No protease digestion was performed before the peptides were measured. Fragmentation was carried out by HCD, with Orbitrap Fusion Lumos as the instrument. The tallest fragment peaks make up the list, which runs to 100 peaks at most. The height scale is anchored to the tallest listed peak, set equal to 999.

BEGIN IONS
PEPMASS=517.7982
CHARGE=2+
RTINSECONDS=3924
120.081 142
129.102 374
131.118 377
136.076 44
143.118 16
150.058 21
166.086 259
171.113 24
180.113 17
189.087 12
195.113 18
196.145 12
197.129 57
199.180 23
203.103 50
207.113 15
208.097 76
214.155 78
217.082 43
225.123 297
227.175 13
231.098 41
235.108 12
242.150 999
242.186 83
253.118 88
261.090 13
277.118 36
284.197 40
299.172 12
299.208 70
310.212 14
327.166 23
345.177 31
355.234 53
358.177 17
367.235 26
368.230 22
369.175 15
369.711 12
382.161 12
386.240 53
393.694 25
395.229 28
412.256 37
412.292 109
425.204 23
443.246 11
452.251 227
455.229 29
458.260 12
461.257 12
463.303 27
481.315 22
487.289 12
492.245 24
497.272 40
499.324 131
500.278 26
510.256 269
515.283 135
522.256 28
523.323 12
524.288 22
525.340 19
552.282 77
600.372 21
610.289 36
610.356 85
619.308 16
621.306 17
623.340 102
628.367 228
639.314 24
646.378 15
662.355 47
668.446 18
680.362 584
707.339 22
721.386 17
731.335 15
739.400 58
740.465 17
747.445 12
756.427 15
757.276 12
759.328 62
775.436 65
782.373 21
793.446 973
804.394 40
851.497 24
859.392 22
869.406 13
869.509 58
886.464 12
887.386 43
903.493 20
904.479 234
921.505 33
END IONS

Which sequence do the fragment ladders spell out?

The 2+ precursor ion, m/z 517.7982, has neutral mass 1033.582 Da.

y ladder from the C-terminus, baseline water + proton = 19.018:
y1 166.086: +147.068 = F
y3 382.161: +216.075 = possibly C + L/I, or D + T, or E + S
y4 510.256: +128.095 = K
y5 623.340: +113.084 = L/I
y6 680.362: +57.022 = G
y7 793.446: +113.084 = L/I
y8 921.505: +128.059 = Q
Taking the last y ion from MH+ leaves 113.08 = L/I

b-ion series, N-terminus onward, starting at 1.007 (a proton):
b2 242.150: +241.143 = possibly L/I + Q
b3 355.234: +113.084 = L/I
b4 412.256: +57.022 = G
b5 525.340: +113.084 = L/I
b7 740.465: +215.125 = possibly K + S
b8 869.509: +129.044 = E
Beyond the last b ion, up to the whole peptide (MH+, less water): 147.07 = F

Between the cleavages of b 740.465 and y 382.161, by the precursor mass: 87.03 = S

For the matched peptide, LQIGLKSEF, the calculated mass is 1033.581 Da. The masses do not tell L from I, so that choice is not read from the ladders.

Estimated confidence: almost certain
Interpreted peaks:
120.08  imm F
143.12  IG-CO internal
166.09  y1
171.11  IG internal
189.09  SE-CO internal
214.16  a2
217.08  SE internal
225.12  b2-NH3
242.15  b2
242.19  LK internal
277.12  y2-H2O
284.20  IGL internal
299.17  QIG internal
299.21  GLK internal
327.17  KSE-H2O internal
345.18  KSE internal
355.23  b3
382.16  y3
386.24  GLKS internal
395.23  b4-NH3
412.26  b4
412.29  IGLK internal
452.25  y8-H2O++
458.26  LKSE internal
461.26  y8++
492.25  y4-H2O
510.26  y4
525.34  b5
623.34  y5
662.36  y6-H2O
680.36  y6
740.47  b7
775.44  y7-H2O
793.45  y7
851.50  b8-H2O
869.51  b8
903.49  y8-H2O
904.48  y8-NH3
921.51  y8
Probably co-isolated: TEPPPPYSF/2 at m/z 517.75, with b2 231.10, y2 253.12, b4 425.20, b5 522.26, y5 610.29, b6 619.31, y6 707.34, b7 782.37, y7 804.39, b8 869.41